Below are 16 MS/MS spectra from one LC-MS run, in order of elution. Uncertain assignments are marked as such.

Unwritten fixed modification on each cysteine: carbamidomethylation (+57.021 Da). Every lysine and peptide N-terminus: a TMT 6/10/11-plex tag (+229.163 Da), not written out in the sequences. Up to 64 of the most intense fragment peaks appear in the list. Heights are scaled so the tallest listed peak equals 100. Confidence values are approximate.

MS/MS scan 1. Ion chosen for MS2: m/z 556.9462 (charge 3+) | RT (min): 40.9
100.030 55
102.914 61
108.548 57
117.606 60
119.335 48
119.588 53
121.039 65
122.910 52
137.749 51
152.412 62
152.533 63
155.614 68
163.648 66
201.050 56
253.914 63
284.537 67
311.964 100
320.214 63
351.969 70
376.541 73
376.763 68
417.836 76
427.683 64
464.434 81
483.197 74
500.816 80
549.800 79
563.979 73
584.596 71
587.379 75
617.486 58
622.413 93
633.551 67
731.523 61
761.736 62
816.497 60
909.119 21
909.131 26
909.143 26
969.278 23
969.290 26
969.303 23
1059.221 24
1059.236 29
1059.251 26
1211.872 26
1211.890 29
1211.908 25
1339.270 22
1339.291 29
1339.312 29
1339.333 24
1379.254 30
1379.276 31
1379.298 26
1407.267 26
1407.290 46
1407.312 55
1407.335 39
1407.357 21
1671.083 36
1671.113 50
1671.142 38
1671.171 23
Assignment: unidentified

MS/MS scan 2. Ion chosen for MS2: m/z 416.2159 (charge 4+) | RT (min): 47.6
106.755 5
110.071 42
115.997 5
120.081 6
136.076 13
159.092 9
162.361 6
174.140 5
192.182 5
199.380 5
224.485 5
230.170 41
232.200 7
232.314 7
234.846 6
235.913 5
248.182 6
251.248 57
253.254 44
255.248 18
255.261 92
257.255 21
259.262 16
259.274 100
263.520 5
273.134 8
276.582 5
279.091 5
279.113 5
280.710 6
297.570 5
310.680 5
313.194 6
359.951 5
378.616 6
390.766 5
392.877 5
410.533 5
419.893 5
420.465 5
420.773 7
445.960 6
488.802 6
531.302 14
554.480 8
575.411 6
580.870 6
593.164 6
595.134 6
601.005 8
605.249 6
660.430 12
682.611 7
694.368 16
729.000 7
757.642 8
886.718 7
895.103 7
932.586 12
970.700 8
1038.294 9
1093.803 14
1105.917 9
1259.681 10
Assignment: no confident match

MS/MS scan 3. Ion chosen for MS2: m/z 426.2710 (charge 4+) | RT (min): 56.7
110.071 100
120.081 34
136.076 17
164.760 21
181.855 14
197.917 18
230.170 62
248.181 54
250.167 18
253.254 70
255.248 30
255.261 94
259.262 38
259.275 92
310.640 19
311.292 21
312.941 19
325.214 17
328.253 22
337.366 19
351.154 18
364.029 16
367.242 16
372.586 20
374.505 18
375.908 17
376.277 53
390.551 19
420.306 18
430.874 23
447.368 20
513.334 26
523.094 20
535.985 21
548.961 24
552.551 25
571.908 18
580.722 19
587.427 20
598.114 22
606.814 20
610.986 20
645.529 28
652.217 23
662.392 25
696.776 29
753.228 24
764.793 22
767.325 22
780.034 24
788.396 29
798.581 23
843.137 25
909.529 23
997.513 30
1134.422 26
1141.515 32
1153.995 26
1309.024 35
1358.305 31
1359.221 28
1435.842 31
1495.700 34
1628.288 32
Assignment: not identified

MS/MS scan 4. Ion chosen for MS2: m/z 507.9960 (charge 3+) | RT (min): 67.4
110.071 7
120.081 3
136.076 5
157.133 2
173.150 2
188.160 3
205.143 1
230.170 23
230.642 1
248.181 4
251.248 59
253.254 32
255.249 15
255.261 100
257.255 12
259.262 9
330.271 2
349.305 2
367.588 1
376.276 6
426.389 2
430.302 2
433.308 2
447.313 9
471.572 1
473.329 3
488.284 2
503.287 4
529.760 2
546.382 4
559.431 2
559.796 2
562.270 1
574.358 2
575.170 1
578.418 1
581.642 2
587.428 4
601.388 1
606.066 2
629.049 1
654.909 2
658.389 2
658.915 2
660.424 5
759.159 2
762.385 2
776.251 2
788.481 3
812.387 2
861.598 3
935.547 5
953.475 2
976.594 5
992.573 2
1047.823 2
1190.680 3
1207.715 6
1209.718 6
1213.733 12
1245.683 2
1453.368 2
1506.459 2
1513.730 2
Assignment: KFQNVAK, fairly high, 90%
Modifications: only the fixed ones
Labelled peaks:
110.071 7 ?
120.081 3 Imm-F
136.076 5 ?
157.133 2 ?
173.150 2 ?
188.160 3 ?
205.143 1 ?
230.170 23 whole tag
230.642 1 ?
248.181 4 ?
251.248 59 ?
253.254 32 ?
255.249 15 ?
255.261 100 ?
257.255 12 ?
259.262 9 ?
330.271 2 ?
349.305 2 ?
367.588 1 ?
376.276 6 y1
426.389 2 ?
430.302 2 ?
433.308 2 ?
447.313 9 y2
471.572 1 ?
473.329 3 ?
488.284 2 ?
503.287 4 ?
529.760 2 ?
546.382 4 y3
559.431 2 a1
559.796 2 ?
562.270 1 ?
574.358 2 ?
575.170 1 ?
578.418 1 ?
581.642 2 ?
587.428 4 b1
601.388 1 ?
606.066 2 ?
629.049 1 ?
654.909 2 ?
658.389 2 ?
658.915 2 ?
660.424 5 y4
759.159 2 ?
762.385 2 ?
776.251 2 ?
788.481 3 y5
812.387 2 ?
861.598 3 ?
935.547 5 y6
953.475 2 ?
976.594 5 b4
992.573 2 ?
1047.823 2 ?
1190.680 3 ?
1207.715 6 ?
1209.718 6 ?
1213.733 12 ?
1245.683 2 ?
1453.368 2 ?
1506.459 2 ?
1513.730 2 ?

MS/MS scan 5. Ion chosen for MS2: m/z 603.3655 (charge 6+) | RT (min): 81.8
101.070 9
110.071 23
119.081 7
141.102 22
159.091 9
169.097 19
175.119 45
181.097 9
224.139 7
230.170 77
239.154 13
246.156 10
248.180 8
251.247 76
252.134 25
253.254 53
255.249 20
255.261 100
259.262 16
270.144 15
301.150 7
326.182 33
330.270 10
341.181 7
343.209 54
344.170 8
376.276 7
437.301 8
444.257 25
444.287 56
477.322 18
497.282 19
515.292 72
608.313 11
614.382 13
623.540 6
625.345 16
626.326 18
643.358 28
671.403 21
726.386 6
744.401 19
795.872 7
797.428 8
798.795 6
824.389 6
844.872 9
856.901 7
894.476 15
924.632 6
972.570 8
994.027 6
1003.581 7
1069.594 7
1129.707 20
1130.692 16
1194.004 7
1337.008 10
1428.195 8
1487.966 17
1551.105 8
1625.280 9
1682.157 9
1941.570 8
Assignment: KSNILDKPIHKPTAAATPATQATPAR, fairly high, 90%
Modifications: only the fixed ones; Source protein: Coronin-1B/1C/6 (MGAL_10B050757, A0A8B6EMU2); Protein's organism: Mytilus galloprovincialis
Labelled peaks:
101.070 9 Imm-Q
110.071 23 Imm-H
119.081 7 ?
141.102 22 ?
159.091 9 ?
169.097 19 ?
175.119 45 y1
181.097 9 ?
224.139 7 ?
230.170 77 whole tag
239.154 13 ?
246.156 10 y2
248.180 8 ?
251.247 76 ?
252.134 25 internal-PTA-H2O
253.254 53 ?
255.249 20 ?
255.261 100 ?
259.262 16 ?
270.144 15 internal-PTA
301.150 7 internal-ATQ
326.182 33 y3-NH3
330.270 10 ?
341.181 7 internal-PTAA
343.209 54 y3
344.170 8 ?
376.276 7 ?
437.301 8 ?
444.257 25 y4
444.287 56 ?
477.322 18 ?
497.282 19 y5-H2O
515.292 72 y5
608.313 11 ?
614.382 13 ?
623.540 6 ?
625.345 16 y6-H2O
626.326 18 y6-NH3
643.358 28 y6
671.403 21 ?
726.386 6 y7-H2O
744.401 19 y7
795.872 7 ?
797.428 8 y8-H2O
798.795 6 ?
824.389 6 ?
844.872 9 ?
856.901 7 ?
894.476 15 y9-H2O
924.632 6 ?
972.570 8 ?
994.027 6 ?
1003.581 7 ?
1069.594 7 ?
1129.707 20 b6
1130.692 16 ?
1194.004 7 ?
1337.008 10 ?
1428.195 8 ?
1487.966 17 ?
1551.105 8 ?
1625.280 9 ?
1682.157 9 ?
1941.570 8 ?

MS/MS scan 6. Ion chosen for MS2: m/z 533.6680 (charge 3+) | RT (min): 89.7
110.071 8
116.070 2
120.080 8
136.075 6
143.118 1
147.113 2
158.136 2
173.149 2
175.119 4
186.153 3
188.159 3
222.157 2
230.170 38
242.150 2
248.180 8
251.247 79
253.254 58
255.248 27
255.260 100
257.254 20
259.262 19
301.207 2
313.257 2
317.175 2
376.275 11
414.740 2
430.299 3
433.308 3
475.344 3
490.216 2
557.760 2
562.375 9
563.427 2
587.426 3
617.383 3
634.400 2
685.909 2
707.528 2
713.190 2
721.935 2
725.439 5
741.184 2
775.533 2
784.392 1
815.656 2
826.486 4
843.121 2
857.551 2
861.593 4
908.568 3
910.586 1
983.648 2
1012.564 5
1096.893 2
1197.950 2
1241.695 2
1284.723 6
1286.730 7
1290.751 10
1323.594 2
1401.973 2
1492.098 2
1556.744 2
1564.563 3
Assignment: KWTYSVK, fairly high, 90%
Modifications: only the fixed ones
Labelled peaks:
110.071 8 ?
116.070 2 ?
120.080 8 ?
136.075 6 Imm-Y
143.118 1 ?
147.113 2 ?
158.136 2 ?
173.149 2 ?
175.119 4 ?
186.153 3 ?
188.159 3 ?
222.157 2 ?
230.170 38 whole tag
242.150 2 ?
248.180 8 ?
251.247 79 ?
253.254 58 ?
255.248 27 ?
255.260 100 ?
257.254 20 ?
259.262 19 ?
301.207 2 ?
313.257 2 ?
317.175 2 ?
376.275 11 y1
414.740 2 ?
430.299 3 ?
433.308 3 ?
475.344 3 y2
490.216 2 ?
557.760 2 ?
562.375 9 y3
563.427 2 ?
587.426 3 b1
617.383 3 ?
634.400 2 ?
685.909 2 ?
707.528 2 ?
713.190 2 ?
721.935 2 ?
725.439 5 y4
741.184 2 ?
775.533 2 ?
784.392 1 ?
815.656 2 ?
826.486 4 y5
843.121 2 ?
857.551 2 ?
861.593 4 ?
908.568 3 ?
910.586 1 ?
983.648 2 ?
1012.564 5 y6
1096.893 2 ?
1197.950 2 ?
1241.695 2 ?
1284.723 6 ?
1286.730 7 ?
1290.751 10 ?
1323.594 2 ?
1401.973 2 ?
1492.098 2 ?
1556.744 2 ?
1564.563 3 ?

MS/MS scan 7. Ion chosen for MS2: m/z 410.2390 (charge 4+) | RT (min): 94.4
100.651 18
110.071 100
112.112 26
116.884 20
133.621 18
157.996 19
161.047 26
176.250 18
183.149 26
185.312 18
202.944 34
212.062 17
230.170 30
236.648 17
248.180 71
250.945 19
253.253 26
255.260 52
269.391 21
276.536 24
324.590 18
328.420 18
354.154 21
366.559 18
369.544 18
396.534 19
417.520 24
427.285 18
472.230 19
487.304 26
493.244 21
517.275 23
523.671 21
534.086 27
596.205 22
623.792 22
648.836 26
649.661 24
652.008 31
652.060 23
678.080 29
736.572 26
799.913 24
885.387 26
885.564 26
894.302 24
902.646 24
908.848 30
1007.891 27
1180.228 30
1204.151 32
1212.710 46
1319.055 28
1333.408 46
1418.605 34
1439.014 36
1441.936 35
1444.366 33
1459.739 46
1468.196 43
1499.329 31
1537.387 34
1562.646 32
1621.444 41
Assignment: no peptide assigned

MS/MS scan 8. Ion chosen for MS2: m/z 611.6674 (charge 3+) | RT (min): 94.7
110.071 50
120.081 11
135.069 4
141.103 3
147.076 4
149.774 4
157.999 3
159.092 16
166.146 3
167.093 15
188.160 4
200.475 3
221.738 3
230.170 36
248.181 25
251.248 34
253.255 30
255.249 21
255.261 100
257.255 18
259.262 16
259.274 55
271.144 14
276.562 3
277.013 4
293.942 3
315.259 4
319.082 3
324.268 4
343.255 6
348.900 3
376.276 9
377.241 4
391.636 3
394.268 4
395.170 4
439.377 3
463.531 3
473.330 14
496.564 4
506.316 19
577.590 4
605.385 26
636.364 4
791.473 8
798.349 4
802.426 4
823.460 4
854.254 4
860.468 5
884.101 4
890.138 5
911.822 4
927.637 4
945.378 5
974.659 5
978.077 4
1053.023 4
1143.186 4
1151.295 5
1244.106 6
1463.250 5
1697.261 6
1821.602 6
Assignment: LYVWHGCQSPK, low, 55%
Labelled peaks:
110.071 50 Imm-H
120.081 11 ?
135.069 4 ?
141.103 3 ?
147.076 4 ?
149.774 4 ?
157.999 3 ?
159.092 16 Imm-W
166.146 3 ?
167.093 15 ?
188.160 4 ?
200.475 3 ?
221.738 3 ?
230.170 36 whole tag
248.181 25 ?
251.248 34 ?
253.255 30 ?
255.249 21 ?
255.261 100 ?
257.255 18 ?
259.262 16 ?
259.274 55 ?
271.144 14 ?
276.562 3 ?
277.013 4 ?
293.942 3 ?
315.259 4 a1
319.082 3 ?
324.268 4 ?
343.255 6 b1
348.900 3 ?
376.276 9 y1
377.241 4 ?
391.636 3 ?
394.268 4 ?
395.170 4 ?
439.377 3 ?
463.531 3 ?
473.330 14 y2
496.564 4 ?
506.316 19 b2
577.590 4 ?
605.385 26 b3
636.364 4 ?
791.473 8 b4
798.349 4 ?
802.426 4 ?
823.460 4 ?
854.254 4 ?
860.468 5 ?
884.101 4 ?
890.138 5 ?
911.822 4 ?
927.637 4 ?
945.378 5 ?
974.659 5 ?
978.077 4 ?
1053.023 4 ?
1143.186 4 ?
1151.295 5 ?
1244.106 6 ?
1463.250 5 ?
1697.261 6 ?
1821.602 6 ?

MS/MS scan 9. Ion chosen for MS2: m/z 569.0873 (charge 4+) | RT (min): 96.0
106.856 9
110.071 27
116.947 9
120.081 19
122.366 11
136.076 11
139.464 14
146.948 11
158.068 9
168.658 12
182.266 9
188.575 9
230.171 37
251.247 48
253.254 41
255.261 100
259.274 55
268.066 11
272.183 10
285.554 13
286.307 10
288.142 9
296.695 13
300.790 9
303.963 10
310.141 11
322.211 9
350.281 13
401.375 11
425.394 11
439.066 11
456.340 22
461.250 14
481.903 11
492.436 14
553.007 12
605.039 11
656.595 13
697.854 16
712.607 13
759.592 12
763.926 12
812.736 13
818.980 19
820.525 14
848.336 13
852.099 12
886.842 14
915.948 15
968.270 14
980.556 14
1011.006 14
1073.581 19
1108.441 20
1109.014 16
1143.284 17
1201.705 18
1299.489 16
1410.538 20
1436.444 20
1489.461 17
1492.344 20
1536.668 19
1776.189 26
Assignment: not identified

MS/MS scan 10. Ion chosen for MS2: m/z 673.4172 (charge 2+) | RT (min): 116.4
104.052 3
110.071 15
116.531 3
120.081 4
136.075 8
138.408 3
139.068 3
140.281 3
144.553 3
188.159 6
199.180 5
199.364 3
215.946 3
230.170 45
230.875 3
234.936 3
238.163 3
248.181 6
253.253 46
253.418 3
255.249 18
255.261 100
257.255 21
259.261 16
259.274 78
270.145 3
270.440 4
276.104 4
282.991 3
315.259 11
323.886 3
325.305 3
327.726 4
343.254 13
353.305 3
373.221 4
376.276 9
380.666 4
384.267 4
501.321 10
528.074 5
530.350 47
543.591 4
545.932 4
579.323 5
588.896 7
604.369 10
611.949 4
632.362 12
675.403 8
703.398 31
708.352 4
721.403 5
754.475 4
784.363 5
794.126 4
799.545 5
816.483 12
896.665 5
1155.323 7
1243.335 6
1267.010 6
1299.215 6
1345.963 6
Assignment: ITGMAIPGK, medium, 70%
Labelled peaks:
104.052 3 Imm-M
110.071 15 ?
116.531 3 ?
120.081 4 ?
136.075 8 ?
138.408 3 ?
139.068 3 ?
140.281 3 ?
144.553 3 ?
188.159 6 ?
199.180 5 ?
199.364 3 ?
215.946 3 ?
230.170 45 whole tag
230.875 3 ?
234.936 3 ?
238.163 3 ?
248.181 6 ?
253.253 46 ?
253.418 3 ?
255.249 18 ?
255.261 100 ?
257.255 21 ?
259.261 16 ?
259.274 78 ?
270.145 3 ?
270.440 4 ?
276.104 4 ?
282.991 3 ?
315.259 11 a1
323.886 3 ?
325.305 3 ?
327.726 4 ?
343.254 13 b1
353.305 3 ?
373.221 4 ?
376.276 9 y1
380.666 4 ?
384.267 4 ?
501.321 10 b3
528.074 5 ?
530.350 47 y3
543.591 4 ?
545.932 4 ?
579.323 5 ?
588.896 7 ?
604.369 10 a4
611.949 4 ?
632.362 12 b4
675.403 8 a5
703.398 31 b5
708.352 4 ?
721.403 5 ?
754.475 4 ?
784.363 5 ?
794.126 4 ?
799.545 5 ?
816.483 12 b6
896.665 5 ?
1155.323 7 ?
1243.335 6 ?
1267.010 6 ?
1299.215 6 ?
1345.963 6 ?

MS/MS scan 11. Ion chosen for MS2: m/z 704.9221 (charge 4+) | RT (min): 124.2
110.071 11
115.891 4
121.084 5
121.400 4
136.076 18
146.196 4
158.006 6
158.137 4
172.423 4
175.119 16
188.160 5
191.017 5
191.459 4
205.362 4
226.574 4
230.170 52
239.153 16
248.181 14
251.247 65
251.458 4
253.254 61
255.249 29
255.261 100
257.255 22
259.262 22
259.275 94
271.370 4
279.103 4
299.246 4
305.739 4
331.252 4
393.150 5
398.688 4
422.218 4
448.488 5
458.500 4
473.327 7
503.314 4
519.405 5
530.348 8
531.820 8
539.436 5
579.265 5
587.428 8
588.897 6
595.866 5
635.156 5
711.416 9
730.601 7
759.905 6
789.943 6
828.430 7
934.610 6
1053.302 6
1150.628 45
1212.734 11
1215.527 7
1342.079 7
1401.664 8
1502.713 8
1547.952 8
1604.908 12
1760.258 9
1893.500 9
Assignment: KLPSQEAPKPNVELFYLR, low, 50%
Labelled peaks:
110.071 11 ?
115.891 4 ?
121.084 5 ?
121.400 4 ?
136.076 18 Imm-Y
146.196 4 ?
158.006 6 ?
158.137 4 ?
172.423 4 ?
175.119 16 y1
188.160 5 ?
191.017 5 ?
191.459 4 ?
205.362 4 ?
226.574 4 ?
230.170 52 whole tag
239.153 16 ?
248.181 14 ?
251.247 65 ?
251.458 4 ?
253.254 61 ?
255.249 29 ?
255.261 100 ?
257.255 22 ?
259.262 22 ?
259.275 94 ?
271.370 4 ?
279.103 4 ?
299.246 4 ?
305.739 4 ?
331.252 4 ?
393.150 5 ?
398.688 4 ?
422.218 4 ?
448.488 5 ?
458.500 4 ?
473.327 7 ?
503.314 4 ?
519.405 5 ?
530.348 8 ?
531.820 8 ?
539.436 5 ?
579.265 5 ?
587.428 8 b1
588.897 6 ?
595.866 5 ?
635.156 5 ?
711.416 9 y5
730.601 7 ?
759.905 6 ?
789.943 6 ?
828.430 7 ?
934.610 6 ?
1053.302 6 ?
1150.628 45 y9
1212.734 11 b7
1215.527 7 ?
1342.079 7 ?
1401.664 8 ?
1502.713 8 ?
1547.952 8 ?
1604.908 12 ?
1760.258 9 ?
1893.500 9 ?

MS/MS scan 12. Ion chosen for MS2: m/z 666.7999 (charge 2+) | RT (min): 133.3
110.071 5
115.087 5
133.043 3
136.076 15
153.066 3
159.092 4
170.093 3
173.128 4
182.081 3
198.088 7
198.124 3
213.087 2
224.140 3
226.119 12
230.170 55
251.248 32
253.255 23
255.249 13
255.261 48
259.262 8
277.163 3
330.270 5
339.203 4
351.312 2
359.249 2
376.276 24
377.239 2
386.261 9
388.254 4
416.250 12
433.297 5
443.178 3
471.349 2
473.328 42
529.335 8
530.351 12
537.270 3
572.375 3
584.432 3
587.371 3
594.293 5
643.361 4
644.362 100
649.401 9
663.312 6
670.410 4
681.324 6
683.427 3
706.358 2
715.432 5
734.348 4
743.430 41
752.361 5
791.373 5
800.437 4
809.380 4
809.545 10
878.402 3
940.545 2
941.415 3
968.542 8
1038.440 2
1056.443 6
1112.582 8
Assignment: no peptide assigned

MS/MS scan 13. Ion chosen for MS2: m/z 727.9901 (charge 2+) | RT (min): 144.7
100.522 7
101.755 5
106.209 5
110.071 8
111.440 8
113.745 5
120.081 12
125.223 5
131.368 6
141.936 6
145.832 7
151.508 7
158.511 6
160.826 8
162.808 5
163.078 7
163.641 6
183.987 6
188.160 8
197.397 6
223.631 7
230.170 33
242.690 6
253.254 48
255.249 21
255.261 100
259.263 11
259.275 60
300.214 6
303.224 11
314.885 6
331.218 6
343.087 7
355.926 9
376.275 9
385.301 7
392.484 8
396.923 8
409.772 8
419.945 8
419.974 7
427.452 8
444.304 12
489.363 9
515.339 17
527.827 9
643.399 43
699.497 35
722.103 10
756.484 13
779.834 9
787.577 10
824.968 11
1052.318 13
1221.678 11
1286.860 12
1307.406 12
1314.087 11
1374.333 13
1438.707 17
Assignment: TLAQIPLLK, fairly high, 90%
Modifications: only the fixed ones
Labelled peaks:
100.522 7 ?
101.755 5 ?
106.209 5 ?
110.071 8 ?
111.440 8 ?
113.745 5 ?
120.081 12 ?
125.223 5 ?
131.368 6 ?
141.936 6 ?
145.832 7 ?
151.508 7 ?
158.511 6 ?
160.826 8 ?
162.808 5 ?
163.078 7 ?
163.641 6 ?
183.987 6 ?
188.160 8 ?
197.397 6 ?
223.631 7 ?
230.170 33 whole tag
242.690 6 ?
253.254 48 ?
255.249 21 ?
255.261 100 ?
259.263 11 ?
259.275 60 ?
300.214 6 ?
303.224 11 a1
314.885 6 ?
331.218 6 b1
343.087 7 ?
355.926 9 ?
376.275 9 y1
385.301 7 ?
392.484 8 ?
396.923 8 ?
409.772 8 ?
419.945 8 ?
419.974 7 ?
427.452 8 ?
444.304 12 b2
489.363 9 y2
515.339 17 b3
527.827 9 ?
643.399 43 b4
699.497 35 y4
722.103 10 ?
756.484 13 b5
779.834 9 ?
787.577 10 ?
824.968 11 ?
1052.318 13 ?
1221.678 11 ?
1286.860 12 ?
1307.406 12 ?
1314.087 11 ?
1374.333 13 ?
1438.707 17 ?

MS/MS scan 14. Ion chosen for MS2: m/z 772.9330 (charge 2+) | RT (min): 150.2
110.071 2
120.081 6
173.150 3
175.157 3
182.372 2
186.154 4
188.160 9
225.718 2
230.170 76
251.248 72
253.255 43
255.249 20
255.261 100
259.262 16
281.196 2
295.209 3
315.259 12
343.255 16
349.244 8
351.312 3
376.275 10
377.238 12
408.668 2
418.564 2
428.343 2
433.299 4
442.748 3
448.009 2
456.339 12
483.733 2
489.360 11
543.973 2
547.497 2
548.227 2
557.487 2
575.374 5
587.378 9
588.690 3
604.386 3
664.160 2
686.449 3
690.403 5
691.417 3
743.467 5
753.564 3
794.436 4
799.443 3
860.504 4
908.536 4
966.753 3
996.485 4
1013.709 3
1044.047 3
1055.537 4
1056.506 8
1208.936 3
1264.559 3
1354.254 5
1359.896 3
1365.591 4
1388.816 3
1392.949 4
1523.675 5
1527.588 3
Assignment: FLGCFSDLK, fairly high, 85%
Modifications: only the fixed ones; Source protein: Neurexin (MGAL_10B038868, A0A8B6DK71); Protein's organism: Mytilus galloprovincialis
Labelled peaks:
110.071 2 ?
120.081 6 Imm-F
173.150 3 ?
175.157 3 ?
182.372 2 ?
186.154 4 ?
188.160 9 ?
225.718 2 ?
230.170 76 whole tag
251.248 72 ?
253.255 43 ?
255.249 20 ?
255.261 100 ?
259.262 16 ?
281.196 2 ?
295.209 3 ?
315.259 12 ?
343.255 16 ?
349.244 8 a1
351.312 3 ?
376.275 10 y1
377.238 12 b1
408.668 2 ?
418.564 2 ?
428.343 2 ?
433.299 4 ?
442.748 3 ?
448.009 2 ?
456.339 12 ?
483.733 2 ?
489.360 11 y2
543.973 2 ?
547.497 2 ?
548.227 2 ?
557.487 2 ?
575.374 5 ?
587.378 9 ?
588.690 3 ?
604.386 3 y3
664.160 2 ?
686.449 3 ?
690.403 5 ?
691.417 3 y4
743.467 5 ?
753.564 3 ?
794.436 4 ?
799.443 3 ?
860.504 4 ?
908.536 4 ?
966.753 3 ?
996.485 4 ?
1013.709 3 ?
1044.047 3 ?
1055.537 4 y7
1056.506 8 b7
1208.936 3 ?
1264.559 3 ?
1354.254 5 ?
1359.896 3 ?
1365.591 4 ?
1388.816 3 ?
1392.949 4 ?
1523.675 5 ?
1527.588 3 ?

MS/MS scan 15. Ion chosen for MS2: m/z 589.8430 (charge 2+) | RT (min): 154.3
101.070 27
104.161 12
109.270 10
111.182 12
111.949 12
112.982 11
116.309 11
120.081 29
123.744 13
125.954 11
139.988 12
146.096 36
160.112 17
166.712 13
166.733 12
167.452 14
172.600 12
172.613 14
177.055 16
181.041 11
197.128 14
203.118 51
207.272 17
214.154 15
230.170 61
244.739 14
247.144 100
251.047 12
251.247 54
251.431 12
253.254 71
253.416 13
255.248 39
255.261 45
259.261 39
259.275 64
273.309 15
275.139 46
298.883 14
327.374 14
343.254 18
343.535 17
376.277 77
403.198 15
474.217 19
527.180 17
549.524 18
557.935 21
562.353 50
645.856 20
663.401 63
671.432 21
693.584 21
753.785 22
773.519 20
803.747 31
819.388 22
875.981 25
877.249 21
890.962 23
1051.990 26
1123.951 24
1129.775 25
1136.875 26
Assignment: unknown

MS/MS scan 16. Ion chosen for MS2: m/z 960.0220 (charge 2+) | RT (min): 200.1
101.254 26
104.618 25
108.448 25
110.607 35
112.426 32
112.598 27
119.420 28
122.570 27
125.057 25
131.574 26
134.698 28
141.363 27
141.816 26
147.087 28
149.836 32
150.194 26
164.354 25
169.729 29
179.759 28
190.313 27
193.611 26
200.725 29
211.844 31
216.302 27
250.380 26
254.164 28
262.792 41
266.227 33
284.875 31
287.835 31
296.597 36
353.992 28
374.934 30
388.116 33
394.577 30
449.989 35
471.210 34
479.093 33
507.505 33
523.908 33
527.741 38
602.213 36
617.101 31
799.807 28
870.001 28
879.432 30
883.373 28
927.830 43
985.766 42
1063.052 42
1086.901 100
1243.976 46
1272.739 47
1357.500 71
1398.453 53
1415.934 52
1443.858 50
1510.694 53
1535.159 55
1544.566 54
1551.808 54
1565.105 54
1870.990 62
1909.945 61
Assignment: no peptide assigned

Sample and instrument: The sample derives from Mytilus galloprovincialis. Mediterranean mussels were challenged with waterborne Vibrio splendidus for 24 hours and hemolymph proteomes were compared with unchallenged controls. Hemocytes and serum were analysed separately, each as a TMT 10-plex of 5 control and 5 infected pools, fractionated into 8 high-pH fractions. Hemolymph pools centrifuged into hemocytes and serum; urea/thiourea/CHAPS lysis, acetone precipitation, TCEP/IAA, trypsin digestion; TMT-10plex labelling (5 control, 5 infected), high-pH reversed-phase fractionation into 8 fractions; nanoLC-MS/MS on LTQ-Orbitrap Elite. Proteolytic enzyme: trypsin. Which instrument? LTQ Orbitrap Elite.